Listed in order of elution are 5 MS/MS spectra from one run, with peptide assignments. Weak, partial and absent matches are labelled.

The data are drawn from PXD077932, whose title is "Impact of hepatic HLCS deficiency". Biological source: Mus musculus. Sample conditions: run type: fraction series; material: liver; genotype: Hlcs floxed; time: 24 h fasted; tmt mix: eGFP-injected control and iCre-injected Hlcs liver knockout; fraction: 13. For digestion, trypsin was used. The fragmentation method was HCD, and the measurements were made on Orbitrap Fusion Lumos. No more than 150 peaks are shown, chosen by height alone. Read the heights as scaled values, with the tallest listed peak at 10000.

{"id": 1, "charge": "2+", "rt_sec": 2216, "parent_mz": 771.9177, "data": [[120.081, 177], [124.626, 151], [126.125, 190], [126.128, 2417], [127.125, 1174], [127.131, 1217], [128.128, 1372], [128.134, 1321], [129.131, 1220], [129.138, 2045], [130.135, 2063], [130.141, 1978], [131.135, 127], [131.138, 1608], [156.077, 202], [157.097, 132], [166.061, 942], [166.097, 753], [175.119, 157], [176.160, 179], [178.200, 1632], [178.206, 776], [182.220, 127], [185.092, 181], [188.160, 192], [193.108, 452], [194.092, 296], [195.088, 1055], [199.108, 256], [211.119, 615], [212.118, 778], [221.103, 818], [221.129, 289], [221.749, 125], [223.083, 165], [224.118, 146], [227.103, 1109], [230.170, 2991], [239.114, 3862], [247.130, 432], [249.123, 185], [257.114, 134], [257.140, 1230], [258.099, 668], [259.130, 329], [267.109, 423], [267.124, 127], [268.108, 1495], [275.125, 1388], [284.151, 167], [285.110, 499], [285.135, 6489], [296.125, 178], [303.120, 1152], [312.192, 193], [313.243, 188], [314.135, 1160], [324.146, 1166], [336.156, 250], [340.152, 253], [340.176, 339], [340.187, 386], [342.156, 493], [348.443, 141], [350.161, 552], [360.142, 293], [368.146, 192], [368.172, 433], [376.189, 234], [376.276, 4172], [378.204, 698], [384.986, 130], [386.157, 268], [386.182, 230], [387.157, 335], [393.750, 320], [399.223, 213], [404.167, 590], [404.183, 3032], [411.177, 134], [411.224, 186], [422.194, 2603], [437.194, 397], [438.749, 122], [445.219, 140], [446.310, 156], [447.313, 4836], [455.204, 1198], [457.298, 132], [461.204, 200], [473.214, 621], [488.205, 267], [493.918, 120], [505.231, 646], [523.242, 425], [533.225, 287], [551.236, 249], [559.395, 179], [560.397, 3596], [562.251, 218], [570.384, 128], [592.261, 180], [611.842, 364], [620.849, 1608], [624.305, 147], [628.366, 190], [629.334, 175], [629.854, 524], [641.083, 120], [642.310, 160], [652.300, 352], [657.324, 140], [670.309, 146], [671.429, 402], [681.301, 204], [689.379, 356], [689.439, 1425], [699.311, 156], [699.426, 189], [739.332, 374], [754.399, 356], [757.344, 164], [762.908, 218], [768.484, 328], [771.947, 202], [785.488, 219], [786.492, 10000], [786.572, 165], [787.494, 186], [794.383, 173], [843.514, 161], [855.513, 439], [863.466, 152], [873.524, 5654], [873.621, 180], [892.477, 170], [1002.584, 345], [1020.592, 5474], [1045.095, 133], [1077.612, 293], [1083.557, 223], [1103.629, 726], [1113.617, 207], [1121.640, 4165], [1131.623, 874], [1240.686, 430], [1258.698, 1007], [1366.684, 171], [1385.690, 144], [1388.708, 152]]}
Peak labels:
ion	m/z
imm(F)	120.081
reporter	126.125
reporter	126.128
reporter	127.125
reporter	127.131
reporter	128.128
reporter	128.134
reporter	129.131
reporter	129.138
reporter	130.135
reporter	130.141
reporter	131.135
reporter	131.138
int(SP-CO)	157.097
int(SP)	185.092
int(PE-CO)	199.108
int(HT-CO)	211.119
int(HT-H2O)	221.103
int(TF-CO)	221.129
int(PE)	227.103
intact tag	230.170
int(HT)	239.114
int(HH-CO)	247.130
int(TF)	249.123
a2	257.140
b2-H2O	267.124
int(HH)	275.125
b2	285.135
int(SPE-H2O)	296.125
int(SPE)	314.135
int(TFS)	336.156
int(PEI)	340.187
int(HTF-H2O)	368.172
y1	376.276
int(HTF)	386.182
y5++	393.750
b3-H2O	404.183
int(PEIA)	411.224
b3	422.194
y2	447.313
int(FSPE)	461.204
int(HTFS)	473.214
b4-H2O	505.231
b4	523.242
y3	560.397
y9-H2O++	620.849
y9++	629.854
a5	642.310
b5-H2O	652.300
b5	670.309
y4-H2O	671.429
y10-H2O++	689.379
y4	689.439
b6-H2O	739.332
b6	757.344
precursor-H2O++	762.908
y5-H2O	768.484
y5	786.492
y5 isotope	787.494
y6-H2O	855.513
y6	873.524
y7-H2O	1002.584
y7	1020.592
y8-H2O	1103.629
y8	1121.640
y9-H2O	1240.686
y9	1258.698
Proposed peptides:
- FHHTFSPEIAK[+229.1629] [confident]
Modifications: a TMT 6/10/11-plex tag on K11
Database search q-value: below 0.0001

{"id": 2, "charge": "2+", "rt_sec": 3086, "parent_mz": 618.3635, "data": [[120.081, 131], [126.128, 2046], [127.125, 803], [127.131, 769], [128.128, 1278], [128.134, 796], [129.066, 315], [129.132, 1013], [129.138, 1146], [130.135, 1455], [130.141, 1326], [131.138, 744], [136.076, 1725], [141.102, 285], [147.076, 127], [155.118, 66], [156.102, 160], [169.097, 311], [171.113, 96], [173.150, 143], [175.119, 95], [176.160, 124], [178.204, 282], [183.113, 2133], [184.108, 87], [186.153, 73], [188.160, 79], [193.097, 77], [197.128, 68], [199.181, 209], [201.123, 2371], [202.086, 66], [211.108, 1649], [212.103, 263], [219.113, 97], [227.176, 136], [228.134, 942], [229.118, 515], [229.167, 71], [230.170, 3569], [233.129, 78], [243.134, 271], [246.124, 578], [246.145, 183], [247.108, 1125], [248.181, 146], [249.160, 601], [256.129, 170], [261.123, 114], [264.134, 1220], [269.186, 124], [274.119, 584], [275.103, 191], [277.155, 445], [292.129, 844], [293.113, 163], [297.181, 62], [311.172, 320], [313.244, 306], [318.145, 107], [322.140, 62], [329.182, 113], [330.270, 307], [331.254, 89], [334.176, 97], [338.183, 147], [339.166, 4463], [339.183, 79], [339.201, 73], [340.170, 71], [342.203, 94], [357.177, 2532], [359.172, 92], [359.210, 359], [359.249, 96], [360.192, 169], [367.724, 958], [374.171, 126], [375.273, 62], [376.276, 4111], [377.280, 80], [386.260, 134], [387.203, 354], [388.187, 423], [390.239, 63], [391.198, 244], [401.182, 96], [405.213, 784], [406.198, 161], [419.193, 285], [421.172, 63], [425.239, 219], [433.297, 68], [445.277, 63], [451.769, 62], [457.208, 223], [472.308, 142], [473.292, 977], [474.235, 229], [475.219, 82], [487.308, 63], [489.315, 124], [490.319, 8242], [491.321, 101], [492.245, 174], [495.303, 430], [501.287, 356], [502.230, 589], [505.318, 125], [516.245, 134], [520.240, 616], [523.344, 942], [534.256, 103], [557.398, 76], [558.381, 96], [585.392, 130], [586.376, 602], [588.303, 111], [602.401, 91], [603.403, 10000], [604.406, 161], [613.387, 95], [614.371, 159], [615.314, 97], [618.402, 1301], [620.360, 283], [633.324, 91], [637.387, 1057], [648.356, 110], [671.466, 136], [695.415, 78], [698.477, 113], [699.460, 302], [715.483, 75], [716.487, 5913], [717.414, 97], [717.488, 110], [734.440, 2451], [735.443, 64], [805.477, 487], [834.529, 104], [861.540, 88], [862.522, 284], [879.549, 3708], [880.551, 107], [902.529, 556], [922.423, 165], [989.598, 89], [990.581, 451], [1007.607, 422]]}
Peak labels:
ion	m/z
reporter	126.128
reporter	127.125
reporter	127.131
reporter	128.128
reporter	128.134
reporter	129.132
reporter	129.138
reporter	130.135
reporter	130.141
reporter	131.138
imm(Y)	136.076
int(LL-CO)	199.181
a2	201.123
b2-H2O	211.108
int(LL)	227.176
int(VQ)	228.134
b2	229.118
intact tag	230.170
int(YL-CO)	249.160
int(QY-CO)	264.134
int(YL)	277.155
int(QY)	292.129
a3	329.182
b3-H2O	339.166
b3-H2O isotope	340.170
b3	357.177
y1-NH3	359.249
y1	376.276
y1 isotope	377.280
int(YLL)	390.239
int(VQY)	391.198
int(QYL)	405.213
y2-H2O	472.308
y2-NH3	473.292
y2	490.319
y2 isotope	491.321
a4	492.245
b4-H2O	502.230
b4	520.240
y3-H2O	585.392
y3-NH3	586.376
y3	603.403
y3 isotope	604.406
b5-H2O	615.314
b5	633.324
y4-H2O	698.477
y4-NH3	699.460
y4	716.487
y4 isotope	717.488
y5-NH3	862.522
y5	879.549
y5 isotope	880.551
y6-NH3	990.581
y6	1007.607
Proposed peptides:
- EVQYLLNK[+229.1629] [confident]
Modifications: a TMT 6/10/11-plex tag on K8
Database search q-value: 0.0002

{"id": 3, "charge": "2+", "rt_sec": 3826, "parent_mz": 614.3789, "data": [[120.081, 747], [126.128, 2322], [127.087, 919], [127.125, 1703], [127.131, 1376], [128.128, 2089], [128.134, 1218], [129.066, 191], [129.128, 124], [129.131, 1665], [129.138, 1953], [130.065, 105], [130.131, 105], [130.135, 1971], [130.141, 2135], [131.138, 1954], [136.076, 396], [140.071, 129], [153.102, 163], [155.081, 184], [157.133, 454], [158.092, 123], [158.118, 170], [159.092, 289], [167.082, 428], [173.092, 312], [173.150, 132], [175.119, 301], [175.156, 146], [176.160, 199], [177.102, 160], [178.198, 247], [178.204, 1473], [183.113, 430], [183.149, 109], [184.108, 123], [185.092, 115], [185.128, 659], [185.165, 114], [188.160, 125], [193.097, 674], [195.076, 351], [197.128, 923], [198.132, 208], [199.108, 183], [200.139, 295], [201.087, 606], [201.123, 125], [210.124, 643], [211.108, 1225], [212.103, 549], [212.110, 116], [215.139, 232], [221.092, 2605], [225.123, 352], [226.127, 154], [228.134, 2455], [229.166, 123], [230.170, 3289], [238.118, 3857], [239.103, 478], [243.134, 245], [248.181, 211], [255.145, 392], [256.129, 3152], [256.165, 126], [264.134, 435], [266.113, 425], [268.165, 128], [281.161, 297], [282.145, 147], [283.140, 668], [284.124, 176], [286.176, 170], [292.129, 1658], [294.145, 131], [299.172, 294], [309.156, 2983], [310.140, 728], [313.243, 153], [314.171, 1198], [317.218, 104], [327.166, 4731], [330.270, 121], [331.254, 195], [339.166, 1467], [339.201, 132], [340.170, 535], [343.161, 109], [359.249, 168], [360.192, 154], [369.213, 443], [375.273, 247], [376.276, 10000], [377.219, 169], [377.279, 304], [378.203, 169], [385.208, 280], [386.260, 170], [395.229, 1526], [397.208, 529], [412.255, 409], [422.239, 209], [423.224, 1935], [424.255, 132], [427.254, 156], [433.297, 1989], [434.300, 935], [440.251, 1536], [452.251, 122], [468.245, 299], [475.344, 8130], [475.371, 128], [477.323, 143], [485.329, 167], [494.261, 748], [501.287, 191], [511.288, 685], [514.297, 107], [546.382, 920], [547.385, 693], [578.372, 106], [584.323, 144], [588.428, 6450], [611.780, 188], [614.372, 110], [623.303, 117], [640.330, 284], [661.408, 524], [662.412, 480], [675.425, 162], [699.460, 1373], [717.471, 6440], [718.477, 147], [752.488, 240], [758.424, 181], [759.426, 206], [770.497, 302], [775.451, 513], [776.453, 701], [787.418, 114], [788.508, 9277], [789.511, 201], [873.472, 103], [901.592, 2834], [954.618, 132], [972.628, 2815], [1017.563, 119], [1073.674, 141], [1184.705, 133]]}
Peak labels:
ion	m/z
reporter	126.128
reporter	127.125
reporter	127.131
reporter	128.128
reporter	128.134
reporter	129.128
reporter	129.131
reporter	129.138
reporter	130.131
reporter	130.135
reporter	130.141
reporter	131.138
b2-H2O	197.128
b2-H2O isotope	198.132
b2	215.139
intact tag	230.170
int(TGP-H2O)	238.118
int(TGP)	256.129
int(TGPA)	327.166
y1-NH3	359.249
b4	369.213
y1	376.276
y1 isotope	377.279
a5	412.255
b5-H2O	422.239
b5	440.251
int(PAAEV)	468.245
b6	511.288
y3	588.428
b7	640.330
y4-H2O	699.460
y4	717.471
y4 isotope	718.477
y5-H2O	770.497
y5	788.508
y5 isotope	789.511
Proposed peptides:
- LTGPAAEVLK[+229.1629] [possible]
- LTGPAAVELK[+229.1629] [unlikely]
The order of two neighbouring residues is in doubt.

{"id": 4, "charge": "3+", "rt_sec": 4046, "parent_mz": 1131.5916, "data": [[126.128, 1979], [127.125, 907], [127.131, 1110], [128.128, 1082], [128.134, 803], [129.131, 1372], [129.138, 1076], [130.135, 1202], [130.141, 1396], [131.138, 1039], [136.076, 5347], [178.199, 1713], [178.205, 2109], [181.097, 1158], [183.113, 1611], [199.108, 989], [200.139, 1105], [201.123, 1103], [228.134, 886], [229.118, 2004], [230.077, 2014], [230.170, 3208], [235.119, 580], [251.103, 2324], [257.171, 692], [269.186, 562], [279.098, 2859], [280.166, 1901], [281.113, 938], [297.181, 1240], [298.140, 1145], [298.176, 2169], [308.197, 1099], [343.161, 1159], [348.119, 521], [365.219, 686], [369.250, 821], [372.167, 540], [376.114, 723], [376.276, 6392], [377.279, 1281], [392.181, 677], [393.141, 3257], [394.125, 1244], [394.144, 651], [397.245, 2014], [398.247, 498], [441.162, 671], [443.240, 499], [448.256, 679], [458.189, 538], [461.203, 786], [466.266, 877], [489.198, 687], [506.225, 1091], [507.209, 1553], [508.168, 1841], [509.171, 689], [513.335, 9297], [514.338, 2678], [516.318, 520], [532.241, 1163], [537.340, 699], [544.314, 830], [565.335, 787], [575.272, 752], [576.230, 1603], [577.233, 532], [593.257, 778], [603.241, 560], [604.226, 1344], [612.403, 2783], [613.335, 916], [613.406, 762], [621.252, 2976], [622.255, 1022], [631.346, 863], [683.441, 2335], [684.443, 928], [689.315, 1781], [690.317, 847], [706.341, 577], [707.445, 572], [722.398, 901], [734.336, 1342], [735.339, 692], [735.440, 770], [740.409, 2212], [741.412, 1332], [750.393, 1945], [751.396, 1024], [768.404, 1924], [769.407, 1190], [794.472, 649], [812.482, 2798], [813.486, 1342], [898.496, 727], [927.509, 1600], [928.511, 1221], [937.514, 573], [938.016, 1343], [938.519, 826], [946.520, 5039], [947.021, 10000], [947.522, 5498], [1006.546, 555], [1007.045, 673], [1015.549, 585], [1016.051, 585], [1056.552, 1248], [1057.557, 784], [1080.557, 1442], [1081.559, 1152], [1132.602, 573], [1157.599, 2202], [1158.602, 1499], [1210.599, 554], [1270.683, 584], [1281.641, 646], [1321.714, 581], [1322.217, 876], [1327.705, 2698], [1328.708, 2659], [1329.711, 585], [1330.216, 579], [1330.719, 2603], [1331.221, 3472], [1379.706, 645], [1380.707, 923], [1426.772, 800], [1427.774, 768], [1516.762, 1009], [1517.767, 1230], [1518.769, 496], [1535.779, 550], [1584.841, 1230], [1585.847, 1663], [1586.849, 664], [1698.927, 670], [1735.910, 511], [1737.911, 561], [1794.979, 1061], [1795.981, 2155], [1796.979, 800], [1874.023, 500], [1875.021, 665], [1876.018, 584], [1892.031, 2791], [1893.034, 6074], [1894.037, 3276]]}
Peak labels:
ion	m/z
reporter	126.128
reporter	127.125
reporter	127.131
reporter	128.128
reporter	128.134
reporter	129.131
reporter	129.138
reporter	130.135
reporter	130.141
reporter	131.138
imm(Y)	136.076
int(PT-H2O)	181.097
int(PT)	199.108
int(NI-CO)	200.139
a2	201.123
int(NI)	228.134
b2	229.118
int(DN)	230.077
intact tag	230.170
int(HP)	235.119
int(DY-CO)	251.103
y2++	257.171
int(DY)	279.098
int(PTV-H2O)	280.166
int(PTV)	298.176
int(PPI)	308.197
int(DNI)	343.161
int(PPIG)	365.219
int(FSH)	372.167
y1	376.276
y1 isotope	377.279
b3	392.181
int(YDN)	393.141
int(DYD)	394.125
int(YDN) isotope	394.144
int(PTVV)	397.245
int(PTVV) isotope	398.247
int(PPIGT)	466.266
b4-H2O	489.198
int(YDNI)	506.225
b4	507.209
int(DYDN)	508.168
int(DYDN) isotope	509.171
y2	513.335
y2 isotope	514.338
int(PTVVF)	544.314
int(PPIGTV)	565.335
a5	593.257
b5-H2O	603.241
b5-NH3	604.226
y3	612.403
y3 isotope	613.406
b5	621.252
b5 isotope	622.255
int(PTVVFS)	631.346
y4	683.441
y4 isotope	684.443
a6	706.341
b6	734.336
b6 isotope	735.339
y5-H2O	794.472
y5	812.482
y5 isotope	813.486
y6	927.509
y6 isotope	928.511
y16-H2O++	937.514
y16++	946.520
y16++ isotope	947.021
y16++ 2nd isotope	947.522
y7	1056.552
y7 isotope	1057.557
y8	1157.599
y8 isotope	1158.602
y9	1270.683
y23-NH3++	1321.714
y23-NH3++ isotope	1322.217
y10	1327.705
y10 isotope	1328.708
y10 2nd isotope	1329.711
y11	1426.772
y11 isotope	1427.774
y13	1584.841
y13 isotope	1585.847
y13 2nd isotope	1586.849
y15	1794.979
y15 isotope	1795.981
y15 2nd isotope	1796.979
y16-H2O	1874.023
y16-NH3	1875.021
y16-NH3 isotope	1876.018
y16	1892.031
y16 isotope	1893.034
y16 2nd isotope	1894.037
Proposed peptides:
- LDYDNIPTVVFSHPPIGTVGLTEDEAVHK[+229.1629] [confident]
Modifications: a TMT 6/10/11-plex tag on K29
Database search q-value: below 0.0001

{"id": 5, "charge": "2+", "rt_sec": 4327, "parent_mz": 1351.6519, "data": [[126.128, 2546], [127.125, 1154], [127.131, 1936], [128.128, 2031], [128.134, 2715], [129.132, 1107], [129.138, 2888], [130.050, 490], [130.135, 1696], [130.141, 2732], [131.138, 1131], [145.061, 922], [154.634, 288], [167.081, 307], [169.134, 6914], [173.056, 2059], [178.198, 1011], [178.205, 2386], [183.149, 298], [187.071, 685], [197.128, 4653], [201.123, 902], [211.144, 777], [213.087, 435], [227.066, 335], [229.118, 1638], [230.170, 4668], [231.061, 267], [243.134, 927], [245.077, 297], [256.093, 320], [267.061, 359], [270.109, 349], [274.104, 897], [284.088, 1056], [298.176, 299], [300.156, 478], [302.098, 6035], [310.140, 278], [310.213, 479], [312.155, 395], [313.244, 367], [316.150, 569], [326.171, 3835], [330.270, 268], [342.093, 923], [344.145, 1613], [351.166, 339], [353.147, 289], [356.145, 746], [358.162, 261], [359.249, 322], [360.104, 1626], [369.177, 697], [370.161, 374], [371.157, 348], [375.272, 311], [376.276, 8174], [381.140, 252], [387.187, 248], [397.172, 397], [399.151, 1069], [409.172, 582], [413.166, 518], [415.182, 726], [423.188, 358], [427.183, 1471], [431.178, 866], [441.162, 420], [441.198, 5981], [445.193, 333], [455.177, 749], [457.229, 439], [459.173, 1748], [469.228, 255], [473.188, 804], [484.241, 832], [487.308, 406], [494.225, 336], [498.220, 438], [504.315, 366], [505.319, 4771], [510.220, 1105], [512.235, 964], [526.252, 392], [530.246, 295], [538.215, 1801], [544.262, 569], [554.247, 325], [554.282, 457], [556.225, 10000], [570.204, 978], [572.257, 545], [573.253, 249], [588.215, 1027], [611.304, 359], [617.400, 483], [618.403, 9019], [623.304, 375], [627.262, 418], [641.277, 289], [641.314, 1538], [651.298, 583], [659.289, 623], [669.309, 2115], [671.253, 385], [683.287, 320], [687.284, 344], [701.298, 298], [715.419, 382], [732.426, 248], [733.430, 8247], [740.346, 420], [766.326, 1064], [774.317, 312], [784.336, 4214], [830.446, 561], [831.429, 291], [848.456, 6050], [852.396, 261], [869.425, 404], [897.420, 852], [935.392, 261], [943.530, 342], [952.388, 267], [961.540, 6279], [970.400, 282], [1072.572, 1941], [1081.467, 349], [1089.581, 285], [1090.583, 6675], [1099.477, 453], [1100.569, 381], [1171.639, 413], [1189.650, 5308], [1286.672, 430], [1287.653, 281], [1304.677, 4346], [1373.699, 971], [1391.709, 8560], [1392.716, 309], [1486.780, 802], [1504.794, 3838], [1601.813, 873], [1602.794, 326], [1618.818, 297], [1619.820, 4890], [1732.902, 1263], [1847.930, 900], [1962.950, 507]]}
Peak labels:
ion	m/z
reporter	126.128
reporter	127.125
reporter	127.131
reporter	128.128
reporter	128.134
reporter	129.132
reporter	129.138
reporter	130.135
reporter	130.141
reporter	131.138
a2	145.061
int(PV-CO)	169.134
b2	173.056
int(LP-CO)	183.149
int(GE)	187.071
int(PV)	197.128
int(LS)	201.123
int(LP)	211.144
int(ED-H2O)	227.066
int(VE)	229.118
intact tag	230.170
int(DD)	231.061
int(EL)	243.134
int(ED)	245.077
a3	274.104
b3-H2O	284.088
int(GEL)	300.156
b3	302.098
int(LPV)	310.213
int(DLS)	316.150
int(PVE)	326.171
int(EDD-H2O)	342.093
int(VED)	344.145
int(ELD)	358.162
y1-NH3	359.249
int(EDD)	360.104
y1	376.276
a4	387.187
b4-H2O	397.172
b4	415.182
int(DLSD)	431.178
int(PVED)	441.198
int(DIDL)	457.229
int(VEDD)	459.173
int(EDDI)	473.188
a5	484.241
y2-H2O	487.308
b5-H2O	494.225
y2	505.319
b5	512.235
int(PVEDD)	556.225
b6	611.304
y3	618.403
int(PVEDDI)	669.309
y4-H2O	715.419
y4	733.430
b7	740.346
y5-H2O	830.446
y5-NH3	831.429
y5	848.456
y6-H2O	943.530
b9-H2O	952.388
y6	961.540
b9	970.400
y7-H2O	1072.572
y7	1090.583
y8-H2O	1171.639
y8	1189.650
y9-H2O	1286.672
y9-NH3	1287.653
y9	1304.677
y10-H2O	1373.699
y10	1391.709
y10 isotope	1392.716
y11-H2O	1486.780
y11	1504.794
y12-H2O	1601.813
y12-NH3	1602.794
y12	1619.820
y13	1732.902
y14	1847.930
y15	1962.950
Proposed peptides:
- DGELPVEDDIDLSDVELDDLEK[+229.1629] [confident]
Modifications: a TMT 6/10/11-plex tag on K22
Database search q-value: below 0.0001